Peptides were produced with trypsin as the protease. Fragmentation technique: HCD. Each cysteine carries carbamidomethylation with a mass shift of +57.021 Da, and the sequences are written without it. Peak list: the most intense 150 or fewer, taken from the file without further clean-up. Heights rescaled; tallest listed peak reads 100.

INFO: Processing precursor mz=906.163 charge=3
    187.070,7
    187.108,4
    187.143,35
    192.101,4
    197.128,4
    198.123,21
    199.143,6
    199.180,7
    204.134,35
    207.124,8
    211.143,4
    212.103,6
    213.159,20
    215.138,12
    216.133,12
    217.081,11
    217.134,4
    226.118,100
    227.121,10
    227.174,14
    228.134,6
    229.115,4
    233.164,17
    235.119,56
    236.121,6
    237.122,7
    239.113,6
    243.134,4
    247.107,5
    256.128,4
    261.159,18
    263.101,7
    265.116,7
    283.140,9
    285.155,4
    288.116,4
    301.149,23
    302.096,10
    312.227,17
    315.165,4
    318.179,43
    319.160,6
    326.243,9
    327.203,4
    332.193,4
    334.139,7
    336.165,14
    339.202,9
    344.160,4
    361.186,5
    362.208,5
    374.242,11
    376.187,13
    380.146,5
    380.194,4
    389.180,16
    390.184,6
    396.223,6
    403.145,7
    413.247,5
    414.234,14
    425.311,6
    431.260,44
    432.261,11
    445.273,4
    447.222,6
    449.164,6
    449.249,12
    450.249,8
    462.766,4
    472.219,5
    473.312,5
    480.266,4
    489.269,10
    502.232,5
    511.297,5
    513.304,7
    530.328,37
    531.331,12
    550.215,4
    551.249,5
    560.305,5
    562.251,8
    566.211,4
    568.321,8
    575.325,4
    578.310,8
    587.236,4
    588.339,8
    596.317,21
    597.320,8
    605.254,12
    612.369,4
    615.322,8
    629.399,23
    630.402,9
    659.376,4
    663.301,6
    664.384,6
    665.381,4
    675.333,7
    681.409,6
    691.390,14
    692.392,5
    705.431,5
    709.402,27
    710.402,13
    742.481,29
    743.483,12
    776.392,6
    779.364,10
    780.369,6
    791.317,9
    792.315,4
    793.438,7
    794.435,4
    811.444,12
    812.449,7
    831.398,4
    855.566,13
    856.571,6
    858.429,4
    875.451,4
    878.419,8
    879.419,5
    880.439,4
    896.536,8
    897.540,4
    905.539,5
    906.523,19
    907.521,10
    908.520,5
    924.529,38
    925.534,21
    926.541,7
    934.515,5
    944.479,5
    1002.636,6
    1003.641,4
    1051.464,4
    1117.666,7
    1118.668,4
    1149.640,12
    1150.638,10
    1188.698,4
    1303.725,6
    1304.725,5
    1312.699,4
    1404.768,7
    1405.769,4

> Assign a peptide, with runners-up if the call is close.
SKPHTLFLPQYTDADFILVVLNGK
Confidence in the match: 0.99

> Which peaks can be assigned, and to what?
187.108 = y2-17, 198.123 = b2-18, 204.134 = y2, 216.133 = b2, 217.134 = b2 M+1, 285.155 = LNG internal, 301.149 = y3-17, 302.096 = DAD internal, 312.227 = LVV internal, 318.179 = y3, 326.243 = ILV internal, 327.203 = VLN internal, 334.139 = ADF internal, 336.165 = PHT internal, 339.202 = LPQ internal, 362.208 = TLF internal, 374.242 = LFL internal, 376.187 = DFI internal, 380.146 = YTD internal, 389.180 = PQY internal, 390.184 = PQY internal M+1, 403.145 = TDAD internal, 413.247 = y4-18, 414.234 = y4-17, 425.311 = ILVV internal, 431.260 = y4, 432.261 = y4 M+1, 447.222 = ADFI internal, 449.164 = DADF internal, 449.249 = PHTL internal, 462.766 = b8^2, 473.312 = FILV internal, 489.269 = DFIL internal, 511.297 = b9^2, 513.304 = y5-17, 530.328 = y5, 531.331 = y5 M+1, 575.325 = b10^2, 596.317 = PHTLF internal, 597.320 = PHTLF internal M+1, 605.254 = PQYTD internal, 612.369 = y6-17, 629.399 = y6, 630.402 = y6 M+1, 664.384 = b6, 665.381 = b6 M+1, 709.402 = PHTLFL internal, 710.402 = PHTLFL internal M+1, 742.481 = y7, 743.483 = y7 M+1, 793.438 = b7-18, 794.435 = b7-18 M+1, 811.444 = b7, 812.449 = b7 M+1, 855.566 = y8, 856.571 = y8 M+1, 896.536 = a8, 897.540 = a8 M+1, 924.529 = b8, 925.534 = b8 M+1, 926.541 = b8 M+2, 1002.636 = y9, 1003.641 = y9 M+1, 1117.666 = y10, 1118.668 = y10 M+1, 1149.640 = b10, 1150.638 = b10 M+1, 1188.698 = y11, 1303.725 = y12, 1304.725 = y12 M+1, 1312.699 = b11, 1404.768 = y13, 1405.769 = y13 M+1

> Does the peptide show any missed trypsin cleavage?
Missed sites: 0.

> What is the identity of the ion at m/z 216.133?
At m/z 216.133: b2, corresponding to the first 2 residues (SK), charge 1+.

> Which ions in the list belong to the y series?
y2, y3, y4, y5, y6, y7, y8, y9, y10, y11, y12 and y13.

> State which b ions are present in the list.
b2, b6, b7, b8, b9, b10 and b11.